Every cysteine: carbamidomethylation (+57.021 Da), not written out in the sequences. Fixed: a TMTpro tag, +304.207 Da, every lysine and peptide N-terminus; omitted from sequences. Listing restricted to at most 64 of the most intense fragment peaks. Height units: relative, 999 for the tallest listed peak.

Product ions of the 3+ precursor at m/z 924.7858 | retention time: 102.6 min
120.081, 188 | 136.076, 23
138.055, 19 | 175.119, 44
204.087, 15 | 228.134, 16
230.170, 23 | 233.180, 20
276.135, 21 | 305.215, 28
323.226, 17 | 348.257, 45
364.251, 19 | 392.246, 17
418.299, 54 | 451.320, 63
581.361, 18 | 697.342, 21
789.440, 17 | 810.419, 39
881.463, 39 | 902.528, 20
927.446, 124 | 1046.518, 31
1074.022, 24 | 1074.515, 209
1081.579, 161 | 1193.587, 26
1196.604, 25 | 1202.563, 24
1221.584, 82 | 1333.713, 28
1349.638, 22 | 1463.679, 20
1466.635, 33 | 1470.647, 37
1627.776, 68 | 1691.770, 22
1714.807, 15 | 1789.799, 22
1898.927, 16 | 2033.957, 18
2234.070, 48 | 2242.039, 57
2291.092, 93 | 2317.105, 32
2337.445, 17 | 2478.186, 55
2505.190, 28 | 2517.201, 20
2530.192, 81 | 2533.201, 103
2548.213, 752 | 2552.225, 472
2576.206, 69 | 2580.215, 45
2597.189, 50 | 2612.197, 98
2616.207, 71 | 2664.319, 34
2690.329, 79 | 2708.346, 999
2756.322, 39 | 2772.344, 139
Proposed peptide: unknown
Neutral mass: 2771.336 Da

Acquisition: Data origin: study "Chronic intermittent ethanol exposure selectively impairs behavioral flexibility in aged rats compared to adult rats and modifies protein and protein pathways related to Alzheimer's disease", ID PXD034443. Sample origin: Rattus norvegicus. Experimental condition: material: hippocampus; time: aged (70 weeks old at start); tmt mix: ethanol gavage and water gavage rats; fraction: 19. Proteolysis: trypsin. Data acquired on Q Exactive HF.